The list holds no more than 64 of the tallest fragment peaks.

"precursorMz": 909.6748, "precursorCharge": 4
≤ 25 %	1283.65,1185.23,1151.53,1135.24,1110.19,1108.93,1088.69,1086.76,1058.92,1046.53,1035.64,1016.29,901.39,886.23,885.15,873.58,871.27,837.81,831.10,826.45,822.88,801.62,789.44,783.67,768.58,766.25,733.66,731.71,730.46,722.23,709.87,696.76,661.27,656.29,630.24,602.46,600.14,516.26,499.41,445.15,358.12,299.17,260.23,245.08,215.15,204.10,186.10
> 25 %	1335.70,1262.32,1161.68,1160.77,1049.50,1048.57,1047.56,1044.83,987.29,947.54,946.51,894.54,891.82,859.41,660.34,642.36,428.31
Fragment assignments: 260.23 y2, 358.12 b4, 445.15 b5, 516.26 b6, 602.46 y5, 642.36 b8-H2O, 660.34 b8, 661.27 b8 isotope, 709.87 b15++, 730.46 y6, 826.45 b10-H2O or b25+++, 837.81 b17++, 859.41 y7, 894.54 b18++, 946.51 y8, 947.54 y8 isotope, 987.29 b20++, 1035.64 b21-H2O++, 1046.53 b12, 1047.56 y9, 1048.57 y9 isotope, 1108.93 b22++, 1160.77 y10, 1161.68 y10 isotope
Best hit: DGGKSAGSPSSDQDEKQLGQDESTAITSEQNDILK
Est. probability: 99%
Next best: nothing close
Formula: C146H239N43O65
Calculated monoisotopic mass: 3634.6718 Da
Mass error: -0.5 ppm
Matched intensity: 48%
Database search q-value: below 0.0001
Protein: Protein PRRC2C (Prrc2c, Q3TLH4)
Precursor neutral mass: 3634.670 Da

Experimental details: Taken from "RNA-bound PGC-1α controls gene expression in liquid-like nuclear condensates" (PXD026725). Sample from Mus musculus. enzyme=trypsin. Fragment tolerance: 0.5 m/z.